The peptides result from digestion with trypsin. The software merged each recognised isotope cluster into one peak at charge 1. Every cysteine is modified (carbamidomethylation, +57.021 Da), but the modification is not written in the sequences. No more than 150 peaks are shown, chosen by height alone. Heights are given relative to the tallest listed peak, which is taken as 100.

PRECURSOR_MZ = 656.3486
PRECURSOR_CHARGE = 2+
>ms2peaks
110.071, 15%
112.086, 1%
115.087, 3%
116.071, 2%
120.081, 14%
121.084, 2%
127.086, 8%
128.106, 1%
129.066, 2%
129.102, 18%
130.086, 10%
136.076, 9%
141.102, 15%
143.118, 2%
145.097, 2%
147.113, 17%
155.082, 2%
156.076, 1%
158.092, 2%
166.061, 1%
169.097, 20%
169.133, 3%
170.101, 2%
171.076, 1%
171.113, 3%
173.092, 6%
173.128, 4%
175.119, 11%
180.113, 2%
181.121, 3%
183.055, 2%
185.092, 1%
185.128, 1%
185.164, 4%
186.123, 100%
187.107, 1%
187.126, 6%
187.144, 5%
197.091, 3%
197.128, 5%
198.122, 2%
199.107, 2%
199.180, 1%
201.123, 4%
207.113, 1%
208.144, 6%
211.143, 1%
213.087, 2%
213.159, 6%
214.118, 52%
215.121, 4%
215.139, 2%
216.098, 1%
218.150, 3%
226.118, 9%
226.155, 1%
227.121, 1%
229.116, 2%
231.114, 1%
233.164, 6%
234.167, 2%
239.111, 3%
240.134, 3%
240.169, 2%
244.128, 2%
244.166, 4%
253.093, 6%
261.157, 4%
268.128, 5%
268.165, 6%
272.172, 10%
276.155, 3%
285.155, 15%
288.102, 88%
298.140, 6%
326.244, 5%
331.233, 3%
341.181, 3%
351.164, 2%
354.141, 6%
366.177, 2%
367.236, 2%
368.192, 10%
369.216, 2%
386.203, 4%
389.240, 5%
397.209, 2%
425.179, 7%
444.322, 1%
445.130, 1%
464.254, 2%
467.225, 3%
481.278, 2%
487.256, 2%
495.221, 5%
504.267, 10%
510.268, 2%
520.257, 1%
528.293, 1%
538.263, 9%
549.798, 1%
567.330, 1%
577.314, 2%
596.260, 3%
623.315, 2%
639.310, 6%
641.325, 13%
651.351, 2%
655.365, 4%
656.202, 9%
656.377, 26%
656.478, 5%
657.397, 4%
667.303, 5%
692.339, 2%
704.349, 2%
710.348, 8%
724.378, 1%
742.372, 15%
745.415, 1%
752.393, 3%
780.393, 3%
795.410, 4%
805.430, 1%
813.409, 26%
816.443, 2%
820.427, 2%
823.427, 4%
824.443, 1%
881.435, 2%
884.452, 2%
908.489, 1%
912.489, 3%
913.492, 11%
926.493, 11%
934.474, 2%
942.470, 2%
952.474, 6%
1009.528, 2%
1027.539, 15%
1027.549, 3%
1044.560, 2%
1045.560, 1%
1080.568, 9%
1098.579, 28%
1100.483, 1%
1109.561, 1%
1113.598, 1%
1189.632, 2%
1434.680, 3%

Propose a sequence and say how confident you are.
* NVATIATHDLEK (prob. 99%)

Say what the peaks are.
110.071: imm. H | 129.102: y1-18 | 130.086: y1-17 | 143.118: VA-28 internal | 145.097: AT-28 internal | 147.113: y1 | 155.082: AT-18 internal | 171.113: VA internal | 173.092: AT internal | 185.128: IA internal | 186.123: a2 | 187.126: a2 M+1 | 187.144: TI-28 internal | 197.091: b2-17 | 197.128: TI-18 internal | 201.123: DL-28 internal | 214.118: b2 | 215.121: b2 M+1 | 215.139: TI internal | 229.116: DL internal | 239.111: TH internal | 253.093: HD internal | 268.128: b3-17 | 276.155: y2 | 285.155: b3 | 354.141: THD internal | 366.177: HDL internal | 368.192: b4-18 | 386.203: b4 | 389.240: y3 | 425.179: ATHD internal | 467.225: THDL internal | 481.278: b5-18 | 495.221: HDLE internal | 504.267: y4 | 549.798: y10^2 | 623.315: y5-18 | 641.325: y5 | 742.372: y6 | 813.409: y7 | 908.489: y8-18 | 926.493: y8 | 1009.528: y9-18 | 1027.539: y9 | 1080.568: y10-18 | 1098.579: y10